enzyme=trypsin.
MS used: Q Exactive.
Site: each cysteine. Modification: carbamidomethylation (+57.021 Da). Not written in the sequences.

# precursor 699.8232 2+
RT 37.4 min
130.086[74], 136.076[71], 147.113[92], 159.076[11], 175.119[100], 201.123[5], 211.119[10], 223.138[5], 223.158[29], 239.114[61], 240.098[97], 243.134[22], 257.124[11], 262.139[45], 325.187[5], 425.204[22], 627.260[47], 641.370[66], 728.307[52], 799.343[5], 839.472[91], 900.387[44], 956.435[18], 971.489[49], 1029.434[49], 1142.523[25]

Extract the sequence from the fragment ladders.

The precursor appears at m/z 699.8232 with charge 2+; its neutral mass is 1397.632 Da.

y series, reading in from the C-terminus, initial value water plus a proton (19.018):
y1 147.113: +128.095 = K
y2 262.139: +115.026 = D
y3 425.204: +163.065 = Y
y5 627.260: +202.056 = possibly D + S
y6 728.307: +101.047 = T
y7 799.343: +71.036 = A
y8 900.387: +101.044 = T
y9 1029.434: +129.047 = E
y10 1142.523: +113.089 = L/I
Difference between MH+ and the last y ion: 256.12 = maybe Q + Q

What the steps support is (256.12 Da)LETAT(202.056 Da)YDK; they leave the rest open. L = Leu or Ile.

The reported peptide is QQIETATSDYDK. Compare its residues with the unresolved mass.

256.12 Da is QQ, whose residues add up to 256.117.
202.056 Da is SD, whose residues add up to 202.059.
The whole peptide comes to 1397.631 Da, against 1397.632 measured.

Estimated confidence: 0.99
Ion assignments: 130.086 (y1-NH3), 136.076 (imm Y), 147.113 (y1), 239.114 (b2-H2O), 240.098 (b2-NH3), 243.134 (IE internal), 257.124 (b2), 262.139 (y2), 425.204 (y3), 627.260 (y5), 728.307 (y6), 799.343 (y7), 900.387 (y8), 956.435 (b9-H2O), 1029.434 (y9), 1142.523 (y10)